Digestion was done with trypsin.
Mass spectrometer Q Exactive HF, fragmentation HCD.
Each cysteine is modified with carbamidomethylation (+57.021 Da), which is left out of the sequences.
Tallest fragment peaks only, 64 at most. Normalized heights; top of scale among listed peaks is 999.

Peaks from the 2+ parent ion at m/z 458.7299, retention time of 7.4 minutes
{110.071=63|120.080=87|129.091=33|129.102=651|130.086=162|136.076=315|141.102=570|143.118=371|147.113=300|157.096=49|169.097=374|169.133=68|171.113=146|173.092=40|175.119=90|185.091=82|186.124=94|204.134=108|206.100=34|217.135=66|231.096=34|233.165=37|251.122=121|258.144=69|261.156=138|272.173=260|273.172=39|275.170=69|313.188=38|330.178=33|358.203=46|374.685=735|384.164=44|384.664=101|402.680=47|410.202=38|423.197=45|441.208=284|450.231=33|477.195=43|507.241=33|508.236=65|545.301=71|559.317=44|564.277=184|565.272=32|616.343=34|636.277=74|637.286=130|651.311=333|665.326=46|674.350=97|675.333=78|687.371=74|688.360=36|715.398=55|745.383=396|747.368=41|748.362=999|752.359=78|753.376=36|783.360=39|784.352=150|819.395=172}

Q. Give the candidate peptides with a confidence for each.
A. PAPSYEPR, 99%

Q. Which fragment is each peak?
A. 136.076 [imm Y], 141.102 [a2], 157.096 [PS-CO internal], 169.097 [b2], 175.119 [y1], 185.091 [PS internal], 272.173 [y2], 374.685 [y6^2], 410.202 [y7^2], 477.195 [PSYE internal], 564.277 [y4], 651.311 [y5], 748.362 [y6], 819.395 [y7]

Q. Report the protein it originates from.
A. Complement component C3 isoform 3 (LOC118312169, A0A2U9BPE7), residues 563 to 570 (other genes whose proteins hold it: 2).

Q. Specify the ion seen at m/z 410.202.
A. That peak, m/z 410.202, is y7^2: the last 7 residues (APSYEPR), charge 2+.

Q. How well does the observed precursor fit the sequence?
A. Taking 458.7298 as the calculated m/z, the error equals +0.2 ppm.